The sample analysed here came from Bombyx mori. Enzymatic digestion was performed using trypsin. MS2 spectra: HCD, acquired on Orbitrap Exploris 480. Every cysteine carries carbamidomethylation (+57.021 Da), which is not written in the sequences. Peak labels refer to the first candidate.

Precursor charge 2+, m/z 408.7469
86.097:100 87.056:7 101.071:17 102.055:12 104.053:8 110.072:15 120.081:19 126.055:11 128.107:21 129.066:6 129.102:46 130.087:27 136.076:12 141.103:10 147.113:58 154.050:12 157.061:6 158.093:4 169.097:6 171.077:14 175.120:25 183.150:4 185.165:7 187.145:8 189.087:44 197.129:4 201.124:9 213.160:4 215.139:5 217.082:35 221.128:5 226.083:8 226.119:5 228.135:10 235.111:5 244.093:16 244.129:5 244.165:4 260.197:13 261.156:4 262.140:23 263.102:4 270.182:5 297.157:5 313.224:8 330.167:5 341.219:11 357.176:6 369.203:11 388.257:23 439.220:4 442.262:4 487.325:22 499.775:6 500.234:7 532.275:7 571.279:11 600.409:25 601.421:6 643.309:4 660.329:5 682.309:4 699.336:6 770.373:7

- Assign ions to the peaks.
  147.113 [y1], 260.197 [y2], 388.257 [y4], 487.325 [y5], 244.165 [y5(2+)], 600.409 [y6], 217.082 [b2], 330.167 [b3], 129.102 [y1-18], 130.087 [y1-17], 313.224 [y3-18], 189.087 [a2], 101.071 [int. GA-28], 129.066 [int. GA], 185.165 [int. IV-28], 213.160 [int. IV], 228.135 [int. VGA], 270.182 [int. IVG], 341.219 [int. IVGA], 86.097 [L/I immonium], 102.055 [E immonium]

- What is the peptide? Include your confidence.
    SEIVGAIK | 0.98